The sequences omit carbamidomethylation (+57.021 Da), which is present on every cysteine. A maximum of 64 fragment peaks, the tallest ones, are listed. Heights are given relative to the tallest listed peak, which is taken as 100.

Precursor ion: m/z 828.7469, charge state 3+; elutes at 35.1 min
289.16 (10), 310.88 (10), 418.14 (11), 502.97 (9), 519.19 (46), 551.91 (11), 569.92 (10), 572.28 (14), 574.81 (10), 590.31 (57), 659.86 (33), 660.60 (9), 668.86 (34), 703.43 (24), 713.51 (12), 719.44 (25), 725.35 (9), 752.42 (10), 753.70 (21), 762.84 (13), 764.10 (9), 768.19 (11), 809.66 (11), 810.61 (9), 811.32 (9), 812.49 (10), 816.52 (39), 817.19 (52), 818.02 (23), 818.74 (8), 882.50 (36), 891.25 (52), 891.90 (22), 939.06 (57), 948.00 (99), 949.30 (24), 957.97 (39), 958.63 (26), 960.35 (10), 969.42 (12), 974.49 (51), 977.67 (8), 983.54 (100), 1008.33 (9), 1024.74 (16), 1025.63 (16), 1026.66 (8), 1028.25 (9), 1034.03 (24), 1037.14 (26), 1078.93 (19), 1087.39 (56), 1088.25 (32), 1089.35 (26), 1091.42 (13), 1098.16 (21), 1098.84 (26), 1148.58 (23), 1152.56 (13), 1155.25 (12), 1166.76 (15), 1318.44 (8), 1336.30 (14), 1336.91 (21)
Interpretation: YFTGTPTRIEGIGMQEIATENR
Confidence: 0.99
Modified residues: none
Calculated monoisotopic mass: 2483.2115 Da
Precursor error: +3.0 ppm
Intensity explained: 58%
Backbone bonds with an ion: 12 of 21
Organism: Trichococcus patagoniensis
Observed mass: 2483.219 Da
Assignments:
289.16 10 y2
310.88 10 ?
418.14 11 y3
502.97 9 ?
519.19 46 y4
551.91 11 ?
569.92 10 ?
572.28 14 y5-H2O
574.81 10 y10++ or b10-H2O++
590.31 57 y5
659.86 33 y12++
660.60 9 ?
668.86 34 b12++
703.43 24 y6
713.51 12 ?
719.44 25 ?
725.35 9 ?
752.42 10 ?
753.70 21 ?
762.84 13 b14++
764.10 9 ?
768.19 11 ?
809.66 11 ?
810.61 9 ?
811.32 9 ?
812.49 10 ?
816.52 39 ?
817.19 52 ?
818.02 23 ?
818.74 8 ?
882.50 36 b16-H2O++
891.25 52 b16++
891.90 22 ?
939.06 57 b17-H2O++
948.00 99 b17++
949.30 24 ?
957.97 39 y17++
958.63 26 ?
960.35 10 y8
969.42 12 ?
974.49 51 b18-H2O++
977.67 8 ?
983.54 100 b18++
1008.33 9 ?
1024.74 16 ?
1025.63 16 ?
1026.66 8 ?
1028.25 9 ?
1034.03 24 b19++
1037.14 26 y19++
1078.93 19 ?
1087.39 56 y20++
1088.25 32 ?
1089.35 26 ?
1091.42 13 y9
1098.16 21 ?
1098.84 26 b20++
1148.58 23 y10
1152.56 13 ?
1155.25 12 ?
1166.76 15 ?
1318.44 8 ?
1336.30 14 ?
1336.91 21 ?

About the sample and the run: Organism(s): Trichococcus patagoniensis. Sample details: strain: DSM 18806T; material: cells; treatment: growth at 30 °C; extract: French press lysate, in-gel tryptic digest; fraction: gel slice a. Proteolysis: trypsin. For these measurements the instrument was LTQ Orbitrap and fragmentation was done by CID. MS2 resolution: low (0.5 m/z tolerance).